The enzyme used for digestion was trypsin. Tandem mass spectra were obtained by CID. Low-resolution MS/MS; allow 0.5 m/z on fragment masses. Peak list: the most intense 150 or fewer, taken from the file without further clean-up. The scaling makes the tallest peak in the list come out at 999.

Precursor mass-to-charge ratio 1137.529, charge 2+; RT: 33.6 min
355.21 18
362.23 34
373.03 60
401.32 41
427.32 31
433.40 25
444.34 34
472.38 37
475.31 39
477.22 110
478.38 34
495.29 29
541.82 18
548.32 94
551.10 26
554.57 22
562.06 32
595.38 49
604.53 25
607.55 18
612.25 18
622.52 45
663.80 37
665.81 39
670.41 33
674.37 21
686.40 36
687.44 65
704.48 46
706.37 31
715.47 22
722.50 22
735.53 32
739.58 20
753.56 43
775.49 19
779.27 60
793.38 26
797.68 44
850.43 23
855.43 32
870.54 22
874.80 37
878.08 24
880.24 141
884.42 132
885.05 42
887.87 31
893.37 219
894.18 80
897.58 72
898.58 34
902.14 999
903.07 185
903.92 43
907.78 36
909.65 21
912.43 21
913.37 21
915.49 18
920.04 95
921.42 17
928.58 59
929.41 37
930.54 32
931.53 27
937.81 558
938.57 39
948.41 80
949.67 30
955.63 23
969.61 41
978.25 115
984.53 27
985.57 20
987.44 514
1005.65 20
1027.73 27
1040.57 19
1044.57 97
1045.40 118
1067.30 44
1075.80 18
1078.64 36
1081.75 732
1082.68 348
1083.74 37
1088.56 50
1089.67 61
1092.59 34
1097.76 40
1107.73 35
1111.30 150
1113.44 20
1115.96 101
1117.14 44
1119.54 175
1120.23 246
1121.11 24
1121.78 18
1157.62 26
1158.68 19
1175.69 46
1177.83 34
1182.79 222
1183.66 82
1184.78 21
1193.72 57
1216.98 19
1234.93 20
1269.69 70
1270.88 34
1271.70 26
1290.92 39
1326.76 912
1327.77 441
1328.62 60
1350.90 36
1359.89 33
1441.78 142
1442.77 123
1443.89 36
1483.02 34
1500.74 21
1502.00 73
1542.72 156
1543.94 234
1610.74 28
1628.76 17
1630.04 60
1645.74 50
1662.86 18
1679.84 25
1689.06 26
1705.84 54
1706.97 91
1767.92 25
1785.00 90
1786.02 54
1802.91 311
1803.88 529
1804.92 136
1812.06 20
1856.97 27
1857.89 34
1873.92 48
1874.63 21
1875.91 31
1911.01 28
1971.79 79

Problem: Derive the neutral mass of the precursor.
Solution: 2273.043 Da, from (m/z − 1.00728) × 2.

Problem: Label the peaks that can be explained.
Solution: 595.38 y_4, 753.56 y_6, 897.58 y_8, 984.53 y_9, 1081.75 y_10, 1182.79 y_11, 1269.69 y_12, 1326.76 y_13, 1441.78 y_14, 1542.72 y_15, 1705.84 y_16, 1802.91 y_17, 902.14 y_17^2+, 1873.92 y_18, 937.81 y_18^2+, 1044.57 y_20^2+, 401.32 b_4, 472.38 b_5, 948.41 b_9, 1005.65 b_10, 1092.59 b_11, 1193.72 b_12, 1679.84 b_18, 735.53 y_6-18, 1785.00 y_17-18, 1856.97 y_18-17, 978.25 y_19-18^2+, 1175.69 b_12-18, 444.34 a_5, 704.48 a_7, 987.44 y_19^2+ or b_10-18, 898.58 y_8 M+1, 985.57 y_9 M+1, 1082.68 y_10 M+1, 1183.66 y_11 M+1, 1270.88 y_12 M+1, 1327.77 y_13 M+1, 1442.77 y_14 M+1, 1857.89 y_18-17 M+1

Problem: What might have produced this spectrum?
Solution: VSDVAPYTDGSTPSGSSAYEKR [very high]

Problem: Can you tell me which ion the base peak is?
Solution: m/z 902.14 corresponds to y_17^2+, i.e. the last 17 residues (PYTDGSTPSGSSAYEKR), charge 2+.

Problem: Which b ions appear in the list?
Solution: b4, b5, b9, b10, b11, b12 and b18.

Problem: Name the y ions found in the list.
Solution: y4, y6, y8, y9, y10, y11, y12, y13, y14, y15, y16, y17, y18 and y20.